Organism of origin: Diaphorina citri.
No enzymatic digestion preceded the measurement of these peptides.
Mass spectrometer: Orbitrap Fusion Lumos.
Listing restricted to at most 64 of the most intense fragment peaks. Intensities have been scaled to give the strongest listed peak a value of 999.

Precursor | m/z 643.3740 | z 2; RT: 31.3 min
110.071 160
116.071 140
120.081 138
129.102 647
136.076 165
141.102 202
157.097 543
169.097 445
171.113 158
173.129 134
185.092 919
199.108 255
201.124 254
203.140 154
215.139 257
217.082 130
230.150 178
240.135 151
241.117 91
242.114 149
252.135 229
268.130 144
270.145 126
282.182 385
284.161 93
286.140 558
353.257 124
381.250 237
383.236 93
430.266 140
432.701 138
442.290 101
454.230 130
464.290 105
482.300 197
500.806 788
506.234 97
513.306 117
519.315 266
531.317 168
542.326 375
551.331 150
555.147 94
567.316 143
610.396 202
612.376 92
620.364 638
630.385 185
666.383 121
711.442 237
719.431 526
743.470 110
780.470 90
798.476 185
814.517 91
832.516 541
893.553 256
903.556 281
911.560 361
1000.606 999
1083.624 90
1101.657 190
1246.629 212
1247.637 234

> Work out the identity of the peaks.
203.140 y2 +LA | 519.315 y5 +KTS | 620.364 y6 +T | 719.431 y7 +V | 832.516 y8 +L | 903.556 y9 +A | 1000.606 y10 +P | 500.806 y10++ | 1101.657 y11 +T | 551.331 y11++ | 185.092 b2 +SP | 286.140 b3 +T | 454.230 b5 +PA | 567.316 b6 +L | 666.383 b7 +V | 542.326 y11-H2O++ | 268.130 b3-H2O | 157.097 a2 | 141.102 int(PA-CO) | 169.097 int(PA) | 171.113 int(PT-CO) | 173.129 int(VT-CO) | 199.108 int(PT) | 201.124 int(VT) | 230.150 int(TK) | 252.135 int(TPA-H2O) | 270.145 int(TPA) | 282.182 int(PAL) | 381.250 int(PALV) | 430.266 int(VTKT) | 482.300 int(PALVT) | 610.396 int(PALVTK)

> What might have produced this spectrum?
SPTPALVTKTSLA
Chance of being right: 0.99

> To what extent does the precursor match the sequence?
The calculated m/z is 643.3717, so the error is +3.5 ppm.

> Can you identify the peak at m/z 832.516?
m/z 832.516 is identified as y8, representing the last 8 residues (LVTKTSLA), charge 1+.

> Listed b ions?
b2, b3, b5, b6 and b7.